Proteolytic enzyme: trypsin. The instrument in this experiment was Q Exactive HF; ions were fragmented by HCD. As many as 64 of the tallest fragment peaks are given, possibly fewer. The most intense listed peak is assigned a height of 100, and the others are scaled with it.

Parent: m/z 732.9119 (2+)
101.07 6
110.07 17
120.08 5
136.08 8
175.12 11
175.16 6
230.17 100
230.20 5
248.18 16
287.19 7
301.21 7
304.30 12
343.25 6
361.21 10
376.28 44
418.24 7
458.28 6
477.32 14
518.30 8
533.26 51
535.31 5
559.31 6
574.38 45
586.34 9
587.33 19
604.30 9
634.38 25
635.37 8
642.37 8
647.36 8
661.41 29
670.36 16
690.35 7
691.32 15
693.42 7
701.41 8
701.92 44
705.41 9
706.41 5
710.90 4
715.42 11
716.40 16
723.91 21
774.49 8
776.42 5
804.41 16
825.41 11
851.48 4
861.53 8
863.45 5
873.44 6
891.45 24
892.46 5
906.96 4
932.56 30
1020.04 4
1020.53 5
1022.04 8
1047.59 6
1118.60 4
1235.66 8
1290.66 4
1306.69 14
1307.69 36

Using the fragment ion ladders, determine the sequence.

Converting the precursor at m/z 732.9119 (2+) to neutral mass gives 1463.809 Da.

y series, C-terminal residue first, counted from water plus a proton (19.018):
y1 376.28: +357.26 = K(+229.16)
y2 477.32: +101.04 = T
y3 574.38: +97.06 = P
y4 661.41: +87.03 = S
y5 774.49: +113.08 = L/I
y6 861.53: +87.04 = S
y7 932.56: +71.03 = A
y8 1047.59: +115.03 = D
Going from the last y ion to the whole peptide (MH+): 417.23 = tentatively G + M, or S + T, after taking off the terminal +229.16, order unknown

The b ions, taken from the N-terminus, build up from a proton (1.007):
b1 287.19: +286.18 = G with the terminal +229.16
b2 418.24: +131.05 = M
b3 533.26: +115.02 = D
b4 604.30: +71.04 = A
b5 691.32: +87.02 = S
b6 804.41: +113.09 = L/I
b7 891.45: +87.04 = S
From the final b ion to the full peptide (MH+, water subtracted): 555.36 = a gap, not read here

The spectrum matches [TMT6plex]-GMDASLSPTK[TMT6plex], whose calculated mass is 1463.806 Da. Telling L from I takes more than these masses.

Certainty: 0.99
Interpreted peaks: 230.17 tag ion; 287.19 b1+; 376.28 y1+; 418.24 b2+; 477.32 y2+; 533.26 b3+; 574.38 y3+; 604.30 b4+; 661.41 y4+; 691.32 b5+; 723.91 precursor-H2O++; 774.49 y5+; 776.42 a6+; 804.41 b6+; 861.53 y6+; 863.45 a7+; 873.44 b7-H2O+; 891.45 b7+; 932.56 y7+; 1047.59 y8+